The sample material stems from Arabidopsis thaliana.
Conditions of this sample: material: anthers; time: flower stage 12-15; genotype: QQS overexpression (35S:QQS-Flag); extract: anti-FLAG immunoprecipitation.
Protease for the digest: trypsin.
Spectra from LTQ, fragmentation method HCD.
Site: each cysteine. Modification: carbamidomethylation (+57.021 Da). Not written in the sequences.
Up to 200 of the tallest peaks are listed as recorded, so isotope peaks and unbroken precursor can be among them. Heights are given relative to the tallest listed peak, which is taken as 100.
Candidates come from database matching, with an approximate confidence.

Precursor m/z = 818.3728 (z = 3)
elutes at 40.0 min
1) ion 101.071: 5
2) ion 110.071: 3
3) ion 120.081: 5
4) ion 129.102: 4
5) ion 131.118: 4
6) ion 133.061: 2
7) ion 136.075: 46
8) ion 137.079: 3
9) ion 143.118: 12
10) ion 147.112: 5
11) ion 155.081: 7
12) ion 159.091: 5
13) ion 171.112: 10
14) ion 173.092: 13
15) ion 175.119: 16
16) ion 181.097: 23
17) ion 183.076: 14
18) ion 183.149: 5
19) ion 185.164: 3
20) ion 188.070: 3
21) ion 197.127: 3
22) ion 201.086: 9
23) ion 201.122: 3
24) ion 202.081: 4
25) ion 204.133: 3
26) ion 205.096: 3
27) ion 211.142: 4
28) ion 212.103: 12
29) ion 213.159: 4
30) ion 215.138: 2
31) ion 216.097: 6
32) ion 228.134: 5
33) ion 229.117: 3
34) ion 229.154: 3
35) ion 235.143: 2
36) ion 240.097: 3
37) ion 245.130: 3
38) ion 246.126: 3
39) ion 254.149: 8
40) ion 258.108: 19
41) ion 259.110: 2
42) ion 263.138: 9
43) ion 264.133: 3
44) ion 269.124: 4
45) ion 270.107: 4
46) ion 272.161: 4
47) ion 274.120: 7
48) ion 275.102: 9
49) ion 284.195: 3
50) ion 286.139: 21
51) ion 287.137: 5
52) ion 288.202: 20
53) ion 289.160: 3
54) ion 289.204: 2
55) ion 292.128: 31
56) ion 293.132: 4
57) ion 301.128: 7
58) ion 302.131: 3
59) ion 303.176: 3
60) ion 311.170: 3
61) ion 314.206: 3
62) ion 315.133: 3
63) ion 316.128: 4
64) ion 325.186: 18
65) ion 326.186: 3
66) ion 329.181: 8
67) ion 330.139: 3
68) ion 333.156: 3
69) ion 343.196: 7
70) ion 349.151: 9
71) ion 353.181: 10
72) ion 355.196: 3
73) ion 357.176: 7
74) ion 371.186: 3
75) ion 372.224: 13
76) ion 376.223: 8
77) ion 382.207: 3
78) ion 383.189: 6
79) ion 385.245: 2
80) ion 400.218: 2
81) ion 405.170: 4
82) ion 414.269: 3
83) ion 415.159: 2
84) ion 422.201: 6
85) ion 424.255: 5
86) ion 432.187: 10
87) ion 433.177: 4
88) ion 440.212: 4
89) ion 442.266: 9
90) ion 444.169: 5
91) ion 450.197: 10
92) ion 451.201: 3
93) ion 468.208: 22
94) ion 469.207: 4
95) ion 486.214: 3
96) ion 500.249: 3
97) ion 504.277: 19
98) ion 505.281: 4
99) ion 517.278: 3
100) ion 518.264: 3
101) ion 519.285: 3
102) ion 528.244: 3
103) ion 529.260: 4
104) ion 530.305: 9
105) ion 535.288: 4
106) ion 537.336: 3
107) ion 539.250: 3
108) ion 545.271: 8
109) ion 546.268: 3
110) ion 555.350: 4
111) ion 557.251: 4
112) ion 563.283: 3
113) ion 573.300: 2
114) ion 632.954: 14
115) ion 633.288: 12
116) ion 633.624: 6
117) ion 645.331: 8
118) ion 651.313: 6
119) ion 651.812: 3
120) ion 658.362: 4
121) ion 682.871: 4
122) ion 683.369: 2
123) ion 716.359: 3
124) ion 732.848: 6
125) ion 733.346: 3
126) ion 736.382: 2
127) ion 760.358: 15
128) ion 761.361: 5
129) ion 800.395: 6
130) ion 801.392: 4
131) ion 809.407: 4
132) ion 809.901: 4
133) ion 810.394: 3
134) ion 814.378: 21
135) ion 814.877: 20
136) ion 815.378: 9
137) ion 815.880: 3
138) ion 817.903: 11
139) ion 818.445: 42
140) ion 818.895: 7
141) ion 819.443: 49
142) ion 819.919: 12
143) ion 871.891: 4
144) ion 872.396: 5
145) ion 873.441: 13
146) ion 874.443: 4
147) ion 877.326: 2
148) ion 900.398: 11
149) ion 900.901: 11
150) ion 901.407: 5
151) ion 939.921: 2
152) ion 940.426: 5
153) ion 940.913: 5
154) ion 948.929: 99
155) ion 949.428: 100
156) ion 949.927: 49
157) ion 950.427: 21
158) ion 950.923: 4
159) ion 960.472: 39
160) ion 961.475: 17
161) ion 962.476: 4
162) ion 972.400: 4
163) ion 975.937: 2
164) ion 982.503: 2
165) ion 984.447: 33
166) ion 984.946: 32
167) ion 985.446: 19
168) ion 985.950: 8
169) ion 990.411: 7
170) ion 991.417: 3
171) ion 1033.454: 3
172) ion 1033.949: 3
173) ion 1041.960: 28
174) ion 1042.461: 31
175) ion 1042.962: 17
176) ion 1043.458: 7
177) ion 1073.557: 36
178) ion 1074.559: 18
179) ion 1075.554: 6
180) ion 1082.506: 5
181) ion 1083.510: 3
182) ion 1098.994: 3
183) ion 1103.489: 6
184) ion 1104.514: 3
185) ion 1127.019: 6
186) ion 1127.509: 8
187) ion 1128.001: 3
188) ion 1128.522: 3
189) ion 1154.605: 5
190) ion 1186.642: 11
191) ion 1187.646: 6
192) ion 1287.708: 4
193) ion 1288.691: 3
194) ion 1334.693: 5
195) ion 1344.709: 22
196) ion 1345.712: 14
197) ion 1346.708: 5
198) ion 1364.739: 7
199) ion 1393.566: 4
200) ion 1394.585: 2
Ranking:
1. EAGLDAPGDYYGGWERPDSELR (confidence 99%)
Theoretical neutral mass: 2452.0931 Da
Precursor mass error: +1.4 ppm
Cleavages seen: 14 of 21
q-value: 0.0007
Neutral mass: 2452.097 Da
Residues whose order the peaks leave open: E1-A2, G12-R16, P17-D18, S19-E20
Explained peaks:
175.12: y1
288.20: y2
504.28: y4
716.36: y6
651.31: y11++
732.85: y12++
814.38: y13++
871.89: y14++
900.40: y15++
948.93: y16++
984.45: y17++
1041.96: y18++
1127.02: y20++
201.09: b2
258.11: b3
486.21: b5
557.25: b6
400.22: y3-NH3
939.92: y16-H2O++
975.94: y17-NH3++
1033.45: y18-NH3++
183.08: b2-H2O
240.10: b3-H2O
353.18: b4-H2O
468.21: b5-H2O
539.25: b6-H2O
173.09: a2
529.26: a6
270.11: internal-PGD
286.14: internal-GLD
301.13: internal-GGW
357.18: internal-AGLD
136.08: Imm-Y
159.09: Imm-W
137.08: Imm-Y isotope
259.11: b3 isotope
289.20: y2 isotope
302.13: internal-GGW isotope
469.21: b5-H2O isotope
505.28: y4 isotope
651.81: y11++ isotope
733.35: y12++ isotope
814.88: y13++ isotope
815.38: y13++ 2nd isotope
815.88: y13++ 3rd isotope
872.40: y14++ isotope
900.90: y15++ isotope
901.41: y15++ 2nd isotope
940.43: y16-H2O++ isotope
949.43: y16++ isotope
949.93: y16++ 2nd isotope
950.43: y16++ 3rd isotope
984.95: y17++ isotope
985.45: y17++ 2nd isotope
985.95: y17++ 3rd isotope
1033.95: y18-NH3++ isotope
1042.46: y18++ isotope
1042.96: y18++ 2nd isotope
1043.46: y18++ 3rd isotope
Likely also present: YQGTILSIDDNLQR (2+, m/z 818.42): b2 292.13, y2 303.18, b3 349.15, b4 450.20, y4 530.31, b5 563.28, y5 645.33, y6 760.36, y7 873.44, y8 960.47, y9 1073.56, y10 1186.64, y12 1344.71